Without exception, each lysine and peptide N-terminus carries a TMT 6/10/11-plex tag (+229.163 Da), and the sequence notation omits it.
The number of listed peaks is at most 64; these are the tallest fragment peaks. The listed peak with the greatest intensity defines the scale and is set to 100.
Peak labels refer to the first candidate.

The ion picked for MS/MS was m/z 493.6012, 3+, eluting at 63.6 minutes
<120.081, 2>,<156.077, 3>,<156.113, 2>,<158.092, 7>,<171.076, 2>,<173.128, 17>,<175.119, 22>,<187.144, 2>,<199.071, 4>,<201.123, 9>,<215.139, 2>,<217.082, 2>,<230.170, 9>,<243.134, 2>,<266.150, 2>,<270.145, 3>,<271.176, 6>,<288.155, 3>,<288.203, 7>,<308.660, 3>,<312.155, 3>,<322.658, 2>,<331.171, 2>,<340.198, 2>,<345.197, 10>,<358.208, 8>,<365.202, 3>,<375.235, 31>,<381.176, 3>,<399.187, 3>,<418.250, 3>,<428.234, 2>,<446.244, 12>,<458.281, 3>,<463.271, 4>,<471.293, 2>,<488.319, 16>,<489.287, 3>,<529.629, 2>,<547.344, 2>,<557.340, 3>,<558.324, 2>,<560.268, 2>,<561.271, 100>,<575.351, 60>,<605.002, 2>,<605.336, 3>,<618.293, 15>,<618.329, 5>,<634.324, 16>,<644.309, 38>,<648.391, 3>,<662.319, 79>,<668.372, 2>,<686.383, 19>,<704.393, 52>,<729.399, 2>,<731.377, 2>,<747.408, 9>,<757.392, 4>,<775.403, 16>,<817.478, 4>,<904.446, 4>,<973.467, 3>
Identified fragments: 175.119: y1, 288.203: y2, 375.235: y3, 488.319: y4, 575.351: y5, 704.393: y6, 817.478: y7, 345.197: b1, 446.244: b2, 561.271: b3, 662.319: b4, 775.403: b5, 904.446: b6, 158.092: y1-NH3, 271.176: y2-NH3, 358.208: y3-NH3, 471.293: y4-NH3, 557.340: y5-H2O, 558.324: y5-NH3, 686.383: y6-H2O, 428.234: b2-H2O, 644.309: b4-H2O, 757.392: b5-H2O, 973.467: b7-H2O, 418.250: a2, 634.324: a4, 747.408: a5, 173.128: SL-CO internal, 187.144: TL-CO internal, 199.071: TD-H2O internal, 201.123: SL internal, 215.139: TL internal, 217.082: TD internal, 243.134: LE internal, 270.145: SLS-H2O internal, 288.155: SLS internal, 230.170: intact tag
Proposed sequence: DTDTLESLSLR, probability 0.99
Modifications: only the fixed ones; Molecular formula: C59[13C]4H108N15[15N]O24; Calculated mass: 1477.7827 Da; Mass error: -0.6 ppm; Explained intensity: 88%; Bonds covered: 10 of 10; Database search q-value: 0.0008; Precursor neutral mass: 1477.782 Da; Residues whose order the peaks leave open: none

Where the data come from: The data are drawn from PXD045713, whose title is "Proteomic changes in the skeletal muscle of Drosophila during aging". Organism(s): Drosophila melanogaster. Digestion enzyme: trypsin. Instrument: Orbitrap Fusion (fragmentation by HCD).